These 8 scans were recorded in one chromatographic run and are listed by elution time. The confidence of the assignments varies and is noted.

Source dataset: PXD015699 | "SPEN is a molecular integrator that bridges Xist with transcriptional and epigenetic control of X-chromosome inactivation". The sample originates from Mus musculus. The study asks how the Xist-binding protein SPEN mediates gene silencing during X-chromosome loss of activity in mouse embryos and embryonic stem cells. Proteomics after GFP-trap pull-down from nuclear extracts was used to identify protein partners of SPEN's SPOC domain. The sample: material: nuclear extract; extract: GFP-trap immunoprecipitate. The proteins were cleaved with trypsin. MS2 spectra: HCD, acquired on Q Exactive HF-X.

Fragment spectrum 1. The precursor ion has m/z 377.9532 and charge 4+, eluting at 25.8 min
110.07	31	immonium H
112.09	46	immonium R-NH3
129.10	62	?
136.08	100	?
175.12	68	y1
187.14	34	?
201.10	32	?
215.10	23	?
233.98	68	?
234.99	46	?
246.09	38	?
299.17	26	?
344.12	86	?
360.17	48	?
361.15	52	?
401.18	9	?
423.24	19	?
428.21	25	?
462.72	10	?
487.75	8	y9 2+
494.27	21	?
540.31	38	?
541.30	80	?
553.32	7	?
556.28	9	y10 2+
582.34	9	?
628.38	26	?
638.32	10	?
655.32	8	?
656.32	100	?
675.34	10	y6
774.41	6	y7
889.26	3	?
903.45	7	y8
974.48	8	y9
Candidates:
- VLPSHAEVGEKEGR as its M+1 isotope (85%)

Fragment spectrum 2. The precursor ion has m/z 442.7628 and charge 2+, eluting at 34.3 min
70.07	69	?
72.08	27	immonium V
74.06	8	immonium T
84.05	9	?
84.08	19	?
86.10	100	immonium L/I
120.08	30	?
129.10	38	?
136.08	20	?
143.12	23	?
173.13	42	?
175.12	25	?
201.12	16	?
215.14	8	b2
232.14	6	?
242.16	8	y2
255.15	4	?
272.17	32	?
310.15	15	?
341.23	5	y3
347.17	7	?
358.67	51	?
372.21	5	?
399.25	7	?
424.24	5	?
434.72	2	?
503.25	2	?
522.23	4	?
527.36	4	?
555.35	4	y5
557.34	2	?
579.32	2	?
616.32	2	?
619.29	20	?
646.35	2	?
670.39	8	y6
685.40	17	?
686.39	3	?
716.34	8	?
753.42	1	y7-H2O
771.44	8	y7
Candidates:
- LTDTLVSK[+8.0142] (75%)

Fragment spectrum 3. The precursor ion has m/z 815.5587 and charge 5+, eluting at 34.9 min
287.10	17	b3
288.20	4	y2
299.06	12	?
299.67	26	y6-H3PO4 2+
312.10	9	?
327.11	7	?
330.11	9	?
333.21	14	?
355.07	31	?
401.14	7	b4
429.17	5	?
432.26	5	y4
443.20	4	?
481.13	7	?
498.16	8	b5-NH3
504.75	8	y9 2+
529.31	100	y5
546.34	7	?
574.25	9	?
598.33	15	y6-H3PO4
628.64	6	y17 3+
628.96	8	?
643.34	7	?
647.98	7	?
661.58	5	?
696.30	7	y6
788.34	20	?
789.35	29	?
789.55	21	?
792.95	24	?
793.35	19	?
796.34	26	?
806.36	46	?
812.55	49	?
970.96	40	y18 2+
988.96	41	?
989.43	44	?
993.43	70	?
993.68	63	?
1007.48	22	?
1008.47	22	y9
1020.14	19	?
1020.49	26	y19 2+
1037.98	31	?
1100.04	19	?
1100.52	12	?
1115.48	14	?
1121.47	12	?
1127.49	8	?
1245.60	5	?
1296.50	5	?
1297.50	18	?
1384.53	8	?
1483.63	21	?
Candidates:
- NGDNNSSNHNGEGNGPSSHSAVGPSFTGRTEPSKS[+79.9663]PGSLR (90%)

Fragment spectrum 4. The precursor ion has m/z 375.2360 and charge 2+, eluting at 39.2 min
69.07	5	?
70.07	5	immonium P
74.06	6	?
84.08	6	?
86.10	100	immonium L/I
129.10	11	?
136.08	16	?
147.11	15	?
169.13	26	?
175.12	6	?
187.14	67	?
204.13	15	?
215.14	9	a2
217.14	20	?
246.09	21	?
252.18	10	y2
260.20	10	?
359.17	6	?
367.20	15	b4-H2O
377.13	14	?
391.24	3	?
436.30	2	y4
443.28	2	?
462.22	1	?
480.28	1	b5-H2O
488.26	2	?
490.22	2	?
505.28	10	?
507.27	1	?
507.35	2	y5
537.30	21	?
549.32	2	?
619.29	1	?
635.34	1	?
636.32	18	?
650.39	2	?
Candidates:
- ELAALPK[+8.0142] (45%)

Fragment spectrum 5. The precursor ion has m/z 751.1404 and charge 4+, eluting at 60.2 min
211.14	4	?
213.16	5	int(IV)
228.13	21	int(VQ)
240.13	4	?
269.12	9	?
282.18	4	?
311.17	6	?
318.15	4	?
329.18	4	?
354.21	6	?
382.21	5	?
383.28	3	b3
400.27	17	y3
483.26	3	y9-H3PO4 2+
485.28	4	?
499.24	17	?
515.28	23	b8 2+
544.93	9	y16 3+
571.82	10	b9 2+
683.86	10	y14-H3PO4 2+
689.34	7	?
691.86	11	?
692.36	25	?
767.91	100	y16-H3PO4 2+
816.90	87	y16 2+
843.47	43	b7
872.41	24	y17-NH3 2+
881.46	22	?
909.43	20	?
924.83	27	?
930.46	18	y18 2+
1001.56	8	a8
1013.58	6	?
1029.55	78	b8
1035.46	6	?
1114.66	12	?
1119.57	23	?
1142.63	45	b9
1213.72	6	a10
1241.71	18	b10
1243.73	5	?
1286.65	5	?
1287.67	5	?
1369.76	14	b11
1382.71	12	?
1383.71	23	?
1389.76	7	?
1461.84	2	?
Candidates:
- LIRPEYAWIVQPASGAVSDRPGAS[+79.9663]PKR (80%)

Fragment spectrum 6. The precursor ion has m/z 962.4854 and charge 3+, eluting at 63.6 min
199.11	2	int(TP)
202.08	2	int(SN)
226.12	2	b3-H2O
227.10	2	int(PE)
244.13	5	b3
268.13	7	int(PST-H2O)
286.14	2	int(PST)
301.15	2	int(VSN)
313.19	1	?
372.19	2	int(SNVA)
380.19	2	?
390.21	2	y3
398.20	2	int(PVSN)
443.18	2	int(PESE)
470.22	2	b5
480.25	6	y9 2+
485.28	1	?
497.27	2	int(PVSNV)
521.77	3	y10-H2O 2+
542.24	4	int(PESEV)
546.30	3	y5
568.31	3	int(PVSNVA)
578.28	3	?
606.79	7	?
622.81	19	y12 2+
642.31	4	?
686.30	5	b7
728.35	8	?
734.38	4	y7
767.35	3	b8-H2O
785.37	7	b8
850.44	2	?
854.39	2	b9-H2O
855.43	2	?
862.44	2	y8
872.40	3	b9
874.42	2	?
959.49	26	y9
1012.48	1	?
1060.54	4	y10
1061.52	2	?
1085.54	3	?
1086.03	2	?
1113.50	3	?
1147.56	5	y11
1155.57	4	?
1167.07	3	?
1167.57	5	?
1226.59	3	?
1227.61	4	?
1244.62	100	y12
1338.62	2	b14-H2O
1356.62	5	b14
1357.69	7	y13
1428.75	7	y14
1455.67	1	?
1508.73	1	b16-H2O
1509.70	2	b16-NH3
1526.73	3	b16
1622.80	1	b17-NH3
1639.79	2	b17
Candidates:
- TAAPESEVSSPVSNVAIPSTPQSTGVNTR as its M+2 isotope (99%)

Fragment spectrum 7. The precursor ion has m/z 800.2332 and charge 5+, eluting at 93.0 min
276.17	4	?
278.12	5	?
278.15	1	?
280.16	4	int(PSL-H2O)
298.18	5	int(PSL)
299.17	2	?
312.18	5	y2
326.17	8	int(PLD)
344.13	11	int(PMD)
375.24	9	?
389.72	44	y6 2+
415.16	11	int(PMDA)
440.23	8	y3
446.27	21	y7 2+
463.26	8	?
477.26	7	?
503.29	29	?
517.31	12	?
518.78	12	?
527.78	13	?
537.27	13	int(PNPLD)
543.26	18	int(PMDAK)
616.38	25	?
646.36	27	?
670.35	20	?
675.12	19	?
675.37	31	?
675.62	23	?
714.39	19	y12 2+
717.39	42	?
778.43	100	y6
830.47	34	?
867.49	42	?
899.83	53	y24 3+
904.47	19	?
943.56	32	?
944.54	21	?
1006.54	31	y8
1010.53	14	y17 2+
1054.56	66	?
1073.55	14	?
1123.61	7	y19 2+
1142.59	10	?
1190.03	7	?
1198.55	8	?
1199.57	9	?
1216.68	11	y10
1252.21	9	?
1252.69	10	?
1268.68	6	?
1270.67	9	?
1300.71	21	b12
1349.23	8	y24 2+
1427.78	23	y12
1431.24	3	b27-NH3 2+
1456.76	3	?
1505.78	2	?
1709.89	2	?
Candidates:
- VFPMDAKPSLLTPPGSILISS[+79.9663]PIKPNPLDLPQLQHR (65%)
- VFPMDAKPSLLTPPGSILIS[+79.9663]SPIKPNPLDLPQLQHR (20%)
These differ only in where the modification sits.

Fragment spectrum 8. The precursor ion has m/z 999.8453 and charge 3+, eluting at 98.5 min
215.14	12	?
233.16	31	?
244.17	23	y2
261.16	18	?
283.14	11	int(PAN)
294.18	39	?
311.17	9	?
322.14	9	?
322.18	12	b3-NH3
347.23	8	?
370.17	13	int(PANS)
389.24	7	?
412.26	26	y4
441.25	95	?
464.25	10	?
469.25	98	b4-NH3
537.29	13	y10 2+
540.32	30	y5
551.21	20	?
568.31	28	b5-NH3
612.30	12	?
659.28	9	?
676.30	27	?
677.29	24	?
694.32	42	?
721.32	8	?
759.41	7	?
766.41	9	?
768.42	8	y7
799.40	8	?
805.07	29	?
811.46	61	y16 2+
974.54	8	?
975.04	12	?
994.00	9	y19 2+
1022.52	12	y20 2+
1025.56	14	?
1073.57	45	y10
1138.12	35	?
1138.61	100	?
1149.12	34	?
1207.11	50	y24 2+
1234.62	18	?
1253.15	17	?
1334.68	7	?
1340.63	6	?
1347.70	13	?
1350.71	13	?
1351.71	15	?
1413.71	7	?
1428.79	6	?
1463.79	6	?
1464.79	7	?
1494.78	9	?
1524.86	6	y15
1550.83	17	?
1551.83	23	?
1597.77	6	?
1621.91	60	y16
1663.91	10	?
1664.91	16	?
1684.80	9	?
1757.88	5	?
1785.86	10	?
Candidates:
- QPLFVPANSGPS[+79.9663]TPPGLALPHAEVQPAPK (40%)
- QPLFVPANSGPST[+79.9663]PPGLALPHAEVQPAPK (40%)
- QPLFVPANS[+79.9663]GPSTPPGLALPHAEVQPAPK (5%)
These differ only in where the modification sits.